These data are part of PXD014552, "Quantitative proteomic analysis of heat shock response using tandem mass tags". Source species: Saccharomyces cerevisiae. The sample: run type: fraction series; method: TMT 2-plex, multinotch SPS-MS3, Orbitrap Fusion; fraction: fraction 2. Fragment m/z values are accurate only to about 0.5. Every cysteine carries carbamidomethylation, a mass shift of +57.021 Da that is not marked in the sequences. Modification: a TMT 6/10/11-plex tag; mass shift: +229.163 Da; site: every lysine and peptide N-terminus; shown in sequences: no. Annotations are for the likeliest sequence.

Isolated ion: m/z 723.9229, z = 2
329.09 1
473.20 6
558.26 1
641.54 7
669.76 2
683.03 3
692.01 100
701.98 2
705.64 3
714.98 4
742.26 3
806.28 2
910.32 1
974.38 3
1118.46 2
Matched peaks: b1 329.09; y2 473.20; b3 558.26; p-H2O(2+) 714.98; y5 742.26; b5 806.28; b7 974.38; y8 1118.46
Best match: VTQM[Oxidation]TPAPK - confident
Mods: oxidation on M4
Calculated monoisotopic mass: 1445.8318 Da
Precursor mass error: -0.4 ppm
Bonds covered: 5 of 8
From protein: Large ribosomal subunit protein eL36B (RPL36B, O14455)
Taxon: Saccharomyces cerevisiae
Neutral mass: 1445.831 Da
Residues the ladder does not order: T2-Q3, P6-A7, P8-K9